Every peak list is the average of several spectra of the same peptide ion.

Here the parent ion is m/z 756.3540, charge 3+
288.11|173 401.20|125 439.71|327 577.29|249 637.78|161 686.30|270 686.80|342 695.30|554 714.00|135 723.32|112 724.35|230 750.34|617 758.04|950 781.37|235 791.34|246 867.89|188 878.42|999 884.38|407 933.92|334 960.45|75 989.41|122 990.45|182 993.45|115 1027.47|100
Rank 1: ESALVWHHQDADPGFGSSQAK [very strong]
Modified residues: none | Molecular formula: C99H143N29O33 | Intensity explained: 78% | Bonds covered: 10 of 20
Assignments:
- 878.42: y9
- 750.34: prec-H2O^3
- 695.30: b12^2
- 884.38: y16^2
- 686.80: b12-H2O^2 13C
- 933.92: y17^2
- 439.71: y9^2
- 686.30: b12-H2O^2
- 577.29: y6
- 791.34: y15^2
- 781.37: y8
- 724.35: y7
- 990.45: y18^2
- 288.11: b3
- 637.78: b11^2
- 401.20: b4
- 993.45: y10
- 960.45: b8

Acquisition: Taxon: Zea mays. The method of fragmentation was CID.